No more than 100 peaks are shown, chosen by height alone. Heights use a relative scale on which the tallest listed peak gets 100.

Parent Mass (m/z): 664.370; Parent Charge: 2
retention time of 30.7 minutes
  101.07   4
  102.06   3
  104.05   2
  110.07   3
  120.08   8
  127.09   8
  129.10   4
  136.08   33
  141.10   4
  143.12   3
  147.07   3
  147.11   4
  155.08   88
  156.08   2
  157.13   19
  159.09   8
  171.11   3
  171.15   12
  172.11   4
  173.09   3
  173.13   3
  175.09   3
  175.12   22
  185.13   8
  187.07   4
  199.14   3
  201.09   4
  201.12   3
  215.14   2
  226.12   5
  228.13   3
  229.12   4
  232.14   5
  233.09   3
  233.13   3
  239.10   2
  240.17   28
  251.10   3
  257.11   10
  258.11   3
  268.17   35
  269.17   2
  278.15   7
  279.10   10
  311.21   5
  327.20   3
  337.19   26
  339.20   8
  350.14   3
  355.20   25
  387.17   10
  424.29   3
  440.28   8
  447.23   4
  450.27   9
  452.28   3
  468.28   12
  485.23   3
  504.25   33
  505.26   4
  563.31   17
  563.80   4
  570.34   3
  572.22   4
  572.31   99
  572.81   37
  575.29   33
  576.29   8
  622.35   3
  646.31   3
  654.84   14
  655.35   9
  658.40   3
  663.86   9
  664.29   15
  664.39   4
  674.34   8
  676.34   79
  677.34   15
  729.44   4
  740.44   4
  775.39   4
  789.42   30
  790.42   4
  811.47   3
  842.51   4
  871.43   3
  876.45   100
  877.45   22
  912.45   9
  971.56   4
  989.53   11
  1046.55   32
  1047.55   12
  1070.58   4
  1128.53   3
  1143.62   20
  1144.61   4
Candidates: {"LAPGISLTAGSQGR": 0.99}
Formula: C56H98N18O19; Theoretical neutral mass: 1326.7256 Da; Protein match: TonB-dependent receptor (MXAN_6911, Q1CX48); Residues: 80-93; Organism: Myxococcus xanthus; Precursor neutral mass: 1326.725 Da; Order not shown by the fragments: L1-A2, S11-Q12
Explained peaks:
876.45	y9
572.31	y12++
155.08	int(PG)
676.34	y7
572.81	y12++ isotope
268.17	int(PGI)
504.25	y5
575.29	y6
1046.55	y11
789.42	y8
355.20	int(PGIS)
175.12	y1
877.45	y9 isotope
1143.62	y12
157.13	a2
563.31	y12-H2O++
677.34	y7 isotope
468.28	int(PGISL)
989.53	y10
576.29	y6 isotope
185.13	b2
339.20	b4
127.09	int(PG-CO)
311.21	a4
232.14	y2
226.12	int(APG)
790.42	y8 isotope
1144.61	y12 isotope
447.23	y4
563.80	y12-NH3++
101.07	imm. Q
505.26	y5 isotope
173.09	int(TA)
201.12	int(IS)
452.28	b5
173.13	int(IS-CO)
424.29	a5
171.11	int(GI)
143.12	int(GI-CO)
215.14	int(LT)
269.17	int(PGI) isotope
156.08	int(PG) isotope
Likely also present: YDAEAGEFVVHTPTETAR [z=3] - b2 279.10, b3 350.14, y6 674.34, y7 775.39, y8 912.45

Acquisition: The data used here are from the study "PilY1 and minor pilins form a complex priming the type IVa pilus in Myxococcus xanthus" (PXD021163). The sample originates from Myxococcus xanthus DK 1622. The sample: strain: DK1622 derivative. Protein cleavage by trypsin. The mass spectrometer used for acquisition was Q Exactive.